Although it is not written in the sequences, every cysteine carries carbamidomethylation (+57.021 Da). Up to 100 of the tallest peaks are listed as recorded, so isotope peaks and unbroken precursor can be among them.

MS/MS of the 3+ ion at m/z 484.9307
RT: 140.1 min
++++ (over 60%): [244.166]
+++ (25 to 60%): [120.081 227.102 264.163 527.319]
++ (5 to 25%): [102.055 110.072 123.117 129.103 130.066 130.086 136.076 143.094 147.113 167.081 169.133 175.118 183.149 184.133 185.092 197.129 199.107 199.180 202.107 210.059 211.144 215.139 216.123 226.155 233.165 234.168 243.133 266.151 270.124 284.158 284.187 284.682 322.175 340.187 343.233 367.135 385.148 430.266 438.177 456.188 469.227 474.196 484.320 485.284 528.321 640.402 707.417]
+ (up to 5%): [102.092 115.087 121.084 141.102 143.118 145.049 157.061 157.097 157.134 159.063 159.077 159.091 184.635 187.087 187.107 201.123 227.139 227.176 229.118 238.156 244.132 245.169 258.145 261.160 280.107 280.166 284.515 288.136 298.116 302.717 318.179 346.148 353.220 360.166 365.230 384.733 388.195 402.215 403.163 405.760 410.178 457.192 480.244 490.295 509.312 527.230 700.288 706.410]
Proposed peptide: EWSAPELLPSVPK
ID confidence: very high, 99%
Alternative assignments: none
Precursor mass error: +2.9 ppm | Bonds covered: 9 of 12 | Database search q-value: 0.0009 | From protein: ATP synthase F(0) complex subunit B1, mitochondrial (asb-1, Q20053) | Species: Caenorhabditis elegans | Order not fixed by the main ion series: E1-S3, P5-E6
Assigned peaks:
ion	m/z
a_1	102.055
y_1-H2O	129.103
y_1-NH3	130.086
y_1	147.113
imm. W	159.091
y_2-H2O	226.155
y_2-NH3	227.139
y_2	244.166
y_2 isotope	245.169
y_5 2+	264.163
internal PSV-H2O	266.151
internal PSV	284.158
a_2	288.136
b_2-H2O	298.116
internal PEL-H2O	322.175
internal PEL	340.187
y_3	343.233
b_3-H2O	385.148
b_3	403.163
y_4	430.266
b_4-H2O	456.188
b_4-H2O isotope	457.192
b_4	474.196
y_9 2+	490.295
y_5-H2O	509.312
y_5	527.319
y_5 isotope	528.321
y_6	640.402
b_6	700.288

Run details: Species in the dataset: Caenorhabditis elegans and Homo sapiens. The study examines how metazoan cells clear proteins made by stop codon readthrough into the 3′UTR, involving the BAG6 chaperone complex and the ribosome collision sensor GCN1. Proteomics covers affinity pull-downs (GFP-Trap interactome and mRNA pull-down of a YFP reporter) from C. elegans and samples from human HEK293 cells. The protease used was trypsin. Setup: Q Exactive HF, HCD.